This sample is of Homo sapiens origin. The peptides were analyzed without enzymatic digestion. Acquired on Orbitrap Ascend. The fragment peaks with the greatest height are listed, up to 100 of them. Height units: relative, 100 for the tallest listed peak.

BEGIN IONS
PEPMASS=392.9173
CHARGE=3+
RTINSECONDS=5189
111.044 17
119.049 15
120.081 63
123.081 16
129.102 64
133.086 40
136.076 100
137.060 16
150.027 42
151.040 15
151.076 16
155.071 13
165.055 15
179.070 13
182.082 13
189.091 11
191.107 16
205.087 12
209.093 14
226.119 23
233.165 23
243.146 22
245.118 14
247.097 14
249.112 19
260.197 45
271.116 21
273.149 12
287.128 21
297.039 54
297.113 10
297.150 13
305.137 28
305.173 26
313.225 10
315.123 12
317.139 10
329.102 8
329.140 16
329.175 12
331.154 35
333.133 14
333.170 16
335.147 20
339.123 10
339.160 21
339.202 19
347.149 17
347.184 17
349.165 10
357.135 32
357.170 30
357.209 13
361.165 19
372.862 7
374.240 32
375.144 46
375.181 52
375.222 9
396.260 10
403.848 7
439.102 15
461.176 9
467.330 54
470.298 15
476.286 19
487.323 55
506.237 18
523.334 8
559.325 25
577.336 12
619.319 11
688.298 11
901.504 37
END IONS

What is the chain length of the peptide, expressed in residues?
10 residues in total.

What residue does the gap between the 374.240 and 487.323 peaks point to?
Subtraction gives 113.083, which matches the residue mass of leucine or isoleucine (L/I) (113.084).

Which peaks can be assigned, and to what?
136.08 (Y immonium), 260.20 (y(2)), 313.23 (b(3)), 357.21 (y(3)-17), 374.24 (y(3)), 470.30 (y(4)-17), 476.29 (b(4)), 487.32 (y(4)), 559.33 (b(5)-18), 577.34 (b(5))

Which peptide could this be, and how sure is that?
KLAYTLLNKL
Estimated confidence: confident